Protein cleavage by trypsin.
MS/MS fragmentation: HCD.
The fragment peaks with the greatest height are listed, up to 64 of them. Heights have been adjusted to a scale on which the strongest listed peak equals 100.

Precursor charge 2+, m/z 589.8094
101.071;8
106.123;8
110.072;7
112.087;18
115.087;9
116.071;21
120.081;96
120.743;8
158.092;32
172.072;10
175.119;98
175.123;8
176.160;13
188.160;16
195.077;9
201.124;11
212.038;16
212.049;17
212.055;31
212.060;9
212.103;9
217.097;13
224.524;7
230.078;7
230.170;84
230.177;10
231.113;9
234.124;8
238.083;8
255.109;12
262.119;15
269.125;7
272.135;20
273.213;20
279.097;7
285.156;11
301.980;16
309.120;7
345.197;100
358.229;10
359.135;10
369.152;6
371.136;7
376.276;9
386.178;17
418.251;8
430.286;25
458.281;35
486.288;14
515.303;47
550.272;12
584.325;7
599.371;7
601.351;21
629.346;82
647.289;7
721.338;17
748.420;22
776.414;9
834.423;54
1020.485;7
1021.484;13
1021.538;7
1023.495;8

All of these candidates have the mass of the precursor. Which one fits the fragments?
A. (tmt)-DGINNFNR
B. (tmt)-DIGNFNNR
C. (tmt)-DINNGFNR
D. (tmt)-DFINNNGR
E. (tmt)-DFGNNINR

B - (tmt)-DIGNFNNR.

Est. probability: 99%
Explained peaks: {"345.197": "b1", "175.119": "y1", "120.081": "imm F", "230.170": "whole tag", "629.346": "b4", "834.423": "y7", "515.303": "b3", "458.281": "b2", "158.092": "y1-NH3", "430.286": "a2", "748.420": "a5", "601.351": "a4", "272.135": "y2-NH3", "112.087": "imm R-NH3", "721.338": "y6", "386.178": "y3-NH3", "262.119": "internal NF", "550.272": "y4", "285.156": "internal IGN", "172.072": "internal GN", "776.414": "b5", "234.124": "internal NF-CO", "647.289": "y5-NH3"}